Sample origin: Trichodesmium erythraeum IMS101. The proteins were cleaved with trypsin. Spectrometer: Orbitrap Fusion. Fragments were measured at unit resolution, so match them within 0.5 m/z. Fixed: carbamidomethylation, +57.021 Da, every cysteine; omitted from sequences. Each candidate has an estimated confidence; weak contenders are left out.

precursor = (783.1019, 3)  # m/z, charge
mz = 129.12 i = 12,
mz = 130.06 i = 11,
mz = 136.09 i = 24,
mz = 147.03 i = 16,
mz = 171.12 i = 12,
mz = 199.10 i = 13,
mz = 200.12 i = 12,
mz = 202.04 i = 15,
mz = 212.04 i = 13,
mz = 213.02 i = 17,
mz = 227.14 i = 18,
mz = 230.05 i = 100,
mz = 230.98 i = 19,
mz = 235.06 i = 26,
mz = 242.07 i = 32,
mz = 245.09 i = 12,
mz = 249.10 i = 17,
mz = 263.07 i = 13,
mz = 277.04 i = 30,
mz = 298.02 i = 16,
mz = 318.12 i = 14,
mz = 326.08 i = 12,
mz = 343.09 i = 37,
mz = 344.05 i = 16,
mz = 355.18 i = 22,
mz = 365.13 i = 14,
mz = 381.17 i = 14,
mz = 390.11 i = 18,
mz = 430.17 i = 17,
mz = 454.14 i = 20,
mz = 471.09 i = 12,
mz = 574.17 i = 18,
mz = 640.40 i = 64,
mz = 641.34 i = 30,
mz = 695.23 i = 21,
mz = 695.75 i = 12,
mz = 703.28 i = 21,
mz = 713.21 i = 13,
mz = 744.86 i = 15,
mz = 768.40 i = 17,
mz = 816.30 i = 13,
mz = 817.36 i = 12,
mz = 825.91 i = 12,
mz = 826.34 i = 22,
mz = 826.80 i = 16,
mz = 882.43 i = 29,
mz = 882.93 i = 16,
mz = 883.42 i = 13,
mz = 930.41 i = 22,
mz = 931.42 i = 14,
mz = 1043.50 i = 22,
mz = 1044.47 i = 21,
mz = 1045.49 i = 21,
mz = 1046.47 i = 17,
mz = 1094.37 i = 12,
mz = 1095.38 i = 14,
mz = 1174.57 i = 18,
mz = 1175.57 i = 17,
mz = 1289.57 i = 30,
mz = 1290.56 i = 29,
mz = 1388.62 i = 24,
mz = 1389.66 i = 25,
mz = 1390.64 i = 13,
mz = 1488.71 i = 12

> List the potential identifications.
DNLQLLYVVDEYNKPIGLLK
How sure: 0.99
Alternatives: none found

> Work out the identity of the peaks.
ion	m/z
b2	230.05
y6	640.40
b3	343.09
y2-H2O	242.07
y6 M+1	641.34
y11	1289.57
y11 M+1	1290.56
y8	882.43
y12 M+1	1389.66
y12	1388.62
immonium Y	136.09
y14^2	826.34
y3-H2O	355.18
y9	1045.49
y12^2	695.23
b4-NH3	454.14
y10	1174.57
y4	430.17
y9 M+1	1046.47
y7	768.40
b2-NH3	213.02
y10 M+1	1175.57
y1	147.03
y15^2	882.93
y13^2 or y19^3	744.86
a2	202.04
b2-H2O	212.04
b3-NH3	326.08
b4	471.09